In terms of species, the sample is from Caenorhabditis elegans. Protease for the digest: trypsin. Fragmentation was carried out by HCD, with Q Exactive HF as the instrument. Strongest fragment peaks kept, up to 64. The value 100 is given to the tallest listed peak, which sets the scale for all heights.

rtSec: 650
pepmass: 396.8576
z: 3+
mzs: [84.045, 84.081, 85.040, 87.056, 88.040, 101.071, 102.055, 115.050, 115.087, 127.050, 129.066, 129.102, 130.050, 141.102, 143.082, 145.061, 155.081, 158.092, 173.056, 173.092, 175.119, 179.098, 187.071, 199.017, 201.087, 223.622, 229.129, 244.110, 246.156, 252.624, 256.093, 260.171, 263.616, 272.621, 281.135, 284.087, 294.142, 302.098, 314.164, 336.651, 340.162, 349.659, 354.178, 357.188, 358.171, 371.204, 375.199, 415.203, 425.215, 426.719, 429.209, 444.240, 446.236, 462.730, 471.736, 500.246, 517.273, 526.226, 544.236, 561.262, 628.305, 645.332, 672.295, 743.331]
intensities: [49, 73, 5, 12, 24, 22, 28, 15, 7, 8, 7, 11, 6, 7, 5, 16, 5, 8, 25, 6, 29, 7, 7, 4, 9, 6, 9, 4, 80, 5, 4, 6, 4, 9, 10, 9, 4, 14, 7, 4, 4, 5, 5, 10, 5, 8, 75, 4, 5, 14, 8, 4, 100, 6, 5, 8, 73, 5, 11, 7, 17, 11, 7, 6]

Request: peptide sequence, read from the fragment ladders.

The precursor m/z of 396.8576 at charge 3+ translates to a neutral mass of 1187.551 Da.

y-ion ladder, read starting at the C-terminus, from H2O plus a proton (19.018):
y1 175.119: +156.101 = R
y2 246.156: +71.037 = A
y3 375.199: +129.043 = E
y4 446.236: +71.037 = A
y5 517.273: +71.037 = A
y6 645.332: +128.059 = Q
MH+ exceeds the last y ion by 543.23, corresponding to a gap (residues unknown)

b ions read from the N-terminal end; the starting point is a proton (1.007):
b2 173.056: +172.049 = a gap (could be D + G, in either order)
b3 302.098: +129.042 = E
b(n) 544.236: +242.138 = a gap (could be E + L/I, or K + N, in either order)
b(n) 672.295: +128.059 = Q
b(n) 743.331: +71.036 = A

These steps get as far as (172.049 Da)E(242.138 Da)QAAEAR, leaving the gaps open.

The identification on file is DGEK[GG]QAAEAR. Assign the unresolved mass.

172.049 Da is DG, whose residues add up to 172.048.
242.138 Da is K[GG], whose residues add up to 242.138.
Calculated mass 1187.553 Da; observed 1187.551 Da.

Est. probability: 0.99
Ions assigned:
* 446.24 = y4
* 246.16 = y2
* 375.20 = y3
* 517.27 = y5
* 84.05 = imm(E-H2O)
* 175.12 = y1
* 102.06 = imm(E)
* 173.06 = b2
* 88.04 = a1
* 101.07 = imm(Q)
* 628.31 = y6-NH3
* 145.06 = a2
* 302.10 = b3
* 645.33 = y6
* 544.24 = b4
* 357.19 = y3-H2O
* 272.62 = b4^2
* 229.13 = y2-NH3
* 201.09 = int AE
* 284.09 = b3-H2O
* 371.20 = int K[GG]Q
* 429.21 = y4-NH3
* 158.09 = y1-NH3
* 500.25 = y5-NH3
* 187.07 = int GE
* 115.09 = int AA-CO
* 672.30 = b5
* 179.10 = y3-H2O^2
* 314.16 = y6-H2O^2
* 743.33 = b6
* 223.62 = y4^2
* 173.09 = int AE-CO
* 143.08 = int AA
* 526.23 = b4-H2O
* 358.17 = y3-NH3
* 444.24 = y7^2
* 336.65 = b5^2
* 263.62 = b4-H2O^2